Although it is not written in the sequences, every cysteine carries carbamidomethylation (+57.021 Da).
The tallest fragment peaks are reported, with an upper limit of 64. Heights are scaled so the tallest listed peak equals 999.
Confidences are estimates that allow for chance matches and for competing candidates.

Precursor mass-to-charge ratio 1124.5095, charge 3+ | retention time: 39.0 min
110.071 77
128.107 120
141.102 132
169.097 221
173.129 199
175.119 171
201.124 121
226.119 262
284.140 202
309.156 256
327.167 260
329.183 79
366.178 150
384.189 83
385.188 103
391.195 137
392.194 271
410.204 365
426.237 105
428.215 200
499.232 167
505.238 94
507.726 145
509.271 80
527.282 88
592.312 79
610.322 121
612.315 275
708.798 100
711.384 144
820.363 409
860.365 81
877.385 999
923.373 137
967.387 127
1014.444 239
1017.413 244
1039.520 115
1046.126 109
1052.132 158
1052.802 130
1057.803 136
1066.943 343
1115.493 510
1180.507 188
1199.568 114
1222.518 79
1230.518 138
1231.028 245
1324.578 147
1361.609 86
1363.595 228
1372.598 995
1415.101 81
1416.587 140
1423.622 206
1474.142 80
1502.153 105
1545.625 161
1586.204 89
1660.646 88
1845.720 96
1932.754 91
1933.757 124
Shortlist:
1. VTPAGTTPWTNIVTSGQDEGEDTHGPSMNSER: 99%
Elemental formula: C139H215N41O55S
Mass error: +1.7 ppm
Intensity explained: 78%
Bonds covered: 22 of 31
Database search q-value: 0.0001
Observed mass: 3370.507 Da
Stretches of unproven order: V1-T2, P3-A4, P8-W9, N11-I12, G16-Q17, G20-E21, P26-M28, S30-E31
Matched peaks:
m/z 877.385: y8
m/z 1372.598: y25 2+
m/z 1115.493: y10
m/z 820.363: y7
m/z 1066.943: y20 2+
m/z 612.315: internal-PWTNI
m/z 226.119: internal-PAG
m/z 327.167: internal-TPAG
m/z 1231.028: y23 2+
m/z 1017.413: y19 2+
m/z 1014.444: y9
m/z 1363.595: y25-H2O 2+
m/z 169.097: internal-PA
m/z 284.140: internal-PW
m/z 428.215: internal-PAGTT
m/z 173.129: a2
m/z 1180.507: y22 2+
m/z 175.119: y1
m/z 499.232: internal-PWTN
m/z 1545.625: y14
m/z 507.726: y9 2+
m/z 711.384: internal-PWTNIV
m/z 1416.587: y13
m/z 1230.518: y11
m/z 391.195: y3
m/z 923.373: y17 2+
m/z 1057.803: y30 3+
m/z 141.102: internal-PA-CO
m/z 1933.757: y18 13C
m/z 201.124: b2
m/z 610.322: b7-H2O
m/z 1502.153: y28 2+
m/z 426.237: b5
m/z 385.188: internal-TPW
m/z 708.798: y13 2+
m/z 1845.720: y17
m/z 505.238: y4
m/z 1932.754: y18
m/z 1586.204: y30 2+
m/z 527.282: b6
m/z 1660.646: y15
m/z 860.365: y8-NH3
m/z 509.271: b6-H2O
m/z 1222.518: y23-NH3 2+
m/z 329.183: internal-TNI
m/z 110.071: imm. H

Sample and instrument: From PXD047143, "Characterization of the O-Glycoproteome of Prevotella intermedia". The sample comes from Prevotella intermedia ATCC 25611 = DSM 20706. Sample details: strain: ATCC 25611. The digesting enzyme was trypsin. Analysis was carried out on Orbitrap Fusion Lumos.